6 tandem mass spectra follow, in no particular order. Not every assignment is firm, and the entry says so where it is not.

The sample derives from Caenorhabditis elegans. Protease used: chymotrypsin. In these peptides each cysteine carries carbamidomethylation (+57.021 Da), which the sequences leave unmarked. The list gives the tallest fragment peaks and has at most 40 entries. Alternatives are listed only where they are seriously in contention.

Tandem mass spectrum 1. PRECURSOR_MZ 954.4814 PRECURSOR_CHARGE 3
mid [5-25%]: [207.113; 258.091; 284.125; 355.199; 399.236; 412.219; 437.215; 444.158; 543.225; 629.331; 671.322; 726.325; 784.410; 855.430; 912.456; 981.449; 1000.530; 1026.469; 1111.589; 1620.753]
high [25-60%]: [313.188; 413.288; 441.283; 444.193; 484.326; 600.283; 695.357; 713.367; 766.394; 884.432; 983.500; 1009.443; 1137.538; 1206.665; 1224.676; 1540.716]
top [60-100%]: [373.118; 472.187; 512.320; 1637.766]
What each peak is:
629.331	y5
855.430	y7 +PE
912.456	y8 +G
1540.716	y14
1637.766	y15 +P
441.283	b5
512.320	b6 +A
884.432	b9 +PCD
983.500	b10 +V
1111.589	b11 +K
1224.676	b12 +L
1026.469	y9-NH3
1620.753	y15-NH3
1206.665	b12-H2O
413.288	a5
484.326	a6
258.091	internal-PC
284.125	internal-GPE
313.188	internal-AGAI
355.199	internal-PEK
373.118	internal-PCD
412.219	internal-GPEK
437.215	internal-PPQN
444.158	internal-APCD
472.187	internal-PCDV
600.283	internal-PCDVK
713.367	internal-PCDVKL
Likeliest peptide: KAGAIAPCDVKLPPQNTGMGPEKTSFF (90%)
Chemical formula: C127H201N33O38S2

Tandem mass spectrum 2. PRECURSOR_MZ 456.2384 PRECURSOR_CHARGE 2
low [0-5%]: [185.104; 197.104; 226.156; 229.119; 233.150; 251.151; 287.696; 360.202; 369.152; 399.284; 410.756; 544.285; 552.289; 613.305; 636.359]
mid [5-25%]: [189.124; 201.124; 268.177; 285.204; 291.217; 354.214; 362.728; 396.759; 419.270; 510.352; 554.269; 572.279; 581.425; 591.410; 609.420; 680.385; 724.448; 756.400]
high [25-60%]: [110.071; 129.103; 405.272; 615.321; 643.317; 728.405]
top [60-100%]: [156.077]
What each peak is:
156.077	y1 +H
572.279	b6
643.317	b7 +A
756.400	b8 +I
251.151	y2-H2O
197.104	b2-NH3
369.152	b4-NH3
554.269	b6-H2O
544.285	a6
615.321	a7
728.405	a8
110.071	H immonium
Likeliest peptide: GRDGVSAIH (75%)

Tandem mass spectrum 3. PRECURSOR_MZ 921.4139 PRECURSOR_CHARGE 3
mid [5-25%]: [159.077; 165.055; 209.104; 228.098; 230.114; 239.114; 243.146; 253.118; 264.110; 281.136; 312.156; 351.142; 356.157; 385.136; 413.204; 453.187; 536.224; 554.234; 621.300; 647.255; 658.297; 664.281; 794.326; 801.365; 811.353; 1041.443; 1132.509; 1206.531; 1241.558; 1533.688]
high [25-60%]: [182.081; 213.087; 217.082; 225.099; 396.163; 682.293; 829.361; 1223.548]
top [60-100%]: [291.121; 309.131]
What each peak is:
182.081	y1 +Y
253.118	y2 +A
309.131	b3 +GNH
396.163	b4 +S
453.187	b5 +G
554.234	b6 +T
682.293	b7 +Q
829.361	b8 +F
1041.443	b10 +PD
1241.558	b12 +VT
291.121	b3-H2O
536.224	b6-H2O
664.281	b7-H2O
811.353	b8-H2O
1223.548	b12-H2O
1533.688	b15-NH3
281.136	a3
801.365	a8
159.077	internal-GT
209.104	internal-HA
213.087	internal-PD
217.082	internal-TD
225.099	internal-HS
230.114	internal-TQ
239.114	internal-TH
243.146	internal-NK
312.156	internal-PDV
413.204	internal-PDVT
621.300	internal-PDVTHA
Likeliest peptide: GNHSGTQFPDVTHATVNKN(+0.98)GTETDAY (60%) / GNHSGTQFPDVTHATVN(+0.98)KNGTETDAY (10%)
The peaks do not settle the modification site.

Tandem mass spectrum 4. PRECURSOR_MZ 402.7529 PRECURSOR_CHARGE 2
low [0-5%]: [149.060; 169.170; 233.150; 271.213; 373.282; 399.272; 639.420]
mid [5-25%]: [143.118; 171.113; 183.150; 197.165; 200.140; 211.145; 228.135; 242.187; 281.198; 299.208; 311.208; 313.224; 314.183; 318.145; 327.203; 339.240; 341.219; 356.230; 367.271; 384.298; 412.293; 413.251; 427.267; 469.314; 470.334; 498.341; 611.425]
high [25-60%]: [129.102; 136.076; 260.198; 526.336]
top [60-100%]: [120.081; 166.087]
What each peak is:
166.087	y1 +F
200.140	b2 +KA
299.208	b3 +V
412.293	b4 +I
469.314	b5 +G
526.336	b6 +G
639.420	b7 +I
281.198	b3-H2O
311.208	b7-H2O++
271.213	a3
384.298	a4
498.341	a6
611.425	a7
143.118	internal-AV-CO
171.113	internal-AV
228.135	internal-IGG
327.203	internal-VIGG
341.219	internal-AVIG
120.081	F immonium
Likeliest peptide: KAVIGGIF (99%)
Chemical formula: C39H65N9O9

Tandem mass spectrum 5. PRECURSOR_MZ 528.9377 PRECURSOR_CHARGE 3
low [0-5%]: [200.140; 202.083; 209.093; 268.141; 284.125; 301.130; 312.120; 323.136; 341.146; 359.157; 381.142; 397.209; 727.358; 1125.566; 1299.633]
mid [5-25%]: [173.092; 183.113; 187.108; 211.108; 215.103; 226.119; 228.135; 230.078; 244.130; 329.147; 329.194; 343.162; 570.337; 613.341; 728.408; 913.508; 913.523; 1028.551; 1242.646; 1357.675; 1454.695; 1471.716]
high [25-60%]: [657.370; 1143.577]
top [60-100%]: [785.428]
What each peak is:
173.092	y2 +PG
329.194	y3 +R
570.337	y5 +IQ
657.370	y6 +S
728.408	y7 +A
785.428	y8 +G
913.523	y9 +K
1028.551	y10 +D
1143.577	y11 +D
1242.646	y12 +V
1357.675	y13 +D
1471.716	y14 +N
228.135	b2 +IN
343.162	b3 +D
1125.566	y11-H2O
1454.695	y14-NH3
727.358	y14-H2O++
211.108	b2-NH3
200.140	a2
187.108	internal-DV-CO
202.083	internal-ND-CO
215.103	internal-DV
230.078	internal-ND
244.130	internal-DK
329.147	internal-NDV
359.157	internal-DDK
Likeliest peptide: INDVDDKGASIQRPG (99%)
Chemical formula: C65H109N21O25

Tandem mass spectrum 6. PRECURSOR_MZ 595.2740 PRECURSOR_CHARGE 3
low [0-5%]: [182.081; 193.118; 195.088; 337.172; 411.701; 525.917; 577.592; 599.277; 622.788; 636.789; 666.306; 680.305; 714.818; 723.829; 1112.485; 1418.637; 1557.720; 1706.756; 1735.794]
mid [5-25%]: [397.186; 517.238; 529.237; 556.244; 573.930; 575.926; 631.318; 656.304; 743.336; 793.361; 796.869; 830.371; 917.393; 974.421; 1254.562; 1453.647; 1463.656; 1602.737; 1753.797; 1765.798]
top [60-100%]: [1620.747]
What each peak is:
182.081	y1 +Y
599.277	y5
656.304	y6 +G
743.336	y7 +S
830.371	y8 +S
917.393	y9 +S
974.421	y10 +G
556.244	y11++ +H
1453.647	y14 +GER
517.238	b5
337.172	b6++ +R
636.789	b13++
680.305	b14++ +S
723.829	b15++ +S
1602.737	b16 +R
796.869	y15-NH3++
397.186	b7-NH3++
1254.562	b13-H2O
714.818	b15-H2O++
Likeliest peptide: SSRGERHGSSSGSSSRY (99%)
Chemical formula: C68H110N28O29